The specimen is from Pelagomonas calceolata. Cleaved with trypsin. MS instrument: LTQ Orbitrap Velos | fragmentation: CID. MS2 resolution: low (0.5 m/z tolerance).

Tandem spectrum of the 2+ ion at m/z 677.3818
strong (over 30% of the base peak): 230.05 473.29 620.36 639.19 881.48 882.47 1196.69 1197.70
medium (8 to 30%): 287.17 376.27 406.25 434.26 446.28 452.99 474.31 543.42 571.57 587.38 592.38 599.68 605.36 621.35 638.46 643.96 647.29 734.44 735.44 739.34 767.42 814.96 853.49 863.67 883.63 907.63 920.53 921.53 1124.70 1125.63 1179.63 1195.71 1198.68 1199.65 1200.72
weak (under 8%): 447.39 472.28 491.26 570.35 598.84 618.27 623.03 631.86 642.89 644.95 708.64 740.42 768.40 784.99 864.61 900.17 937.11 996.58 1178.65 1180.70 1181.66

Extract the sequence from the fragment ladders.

Precursor: m/z 677.3818; charge: 2+; neutral mass: 1352.749 Da.

Beginning at water plus a proton (19.018), read the y ions from the C-terminus:
y1 376.27: +357.25 = K(+229.16)
y3 587.38: +211.11 = possibly N + P (order not shown)
y4 734.44: +147.06 = F
y(n) 920.53: +186.09 = possibly W, or A + D, or E + G, or S + V (order not shown)
What remains between the final y ion and the whole peptide (MH+)? 433.23 = possibly F + G, or G + M(+15.99), after taking off the terminal +229.16 (order not shown)

b ladder from the N-terminus, baseline proton = 1.007:
b1 287.17: +286.16 = G with the terminal +229.16
b2 434.26: +147.09 = F
b3 491.26: +57.00 = G
b4 620.36: +129.10 = E
b5 767.42: +147.06 = F
b6 881.48: +114.06 = N
Last b ion to whole peptide (MH+, less water): 454.27 = possibly K(+229.16) + P (order not shown)

The complement of y 376.27 lies 97.01 from b 881.48: P

The sequence assigned to this spectrum is (+229.16)-GFGEFNPK(+229.16), and its computed mass is 1352.749 Da.

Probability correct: 0.99
Fragment assignments: {"y2+ or b3-H2O+": 473.29, "b6+": 881.48, "b4+": 620.36, "b6+ iso1": 882.47, "y4+": 734.44, "y1+": 376.27, "b5+": 767.42, "y6+": 920.53, "a4+": 592.38, "b4+ iso1": 621.35, "b2+": 434.26, "a2+": 406.25, "y3+": 587.38, "b1+": 287.17, "a6+": 853.49, "y6+ iso1": 921.53, "b3+": 491.26, "b5+ iso1": 768.40, "y3-NH3+": 570.35}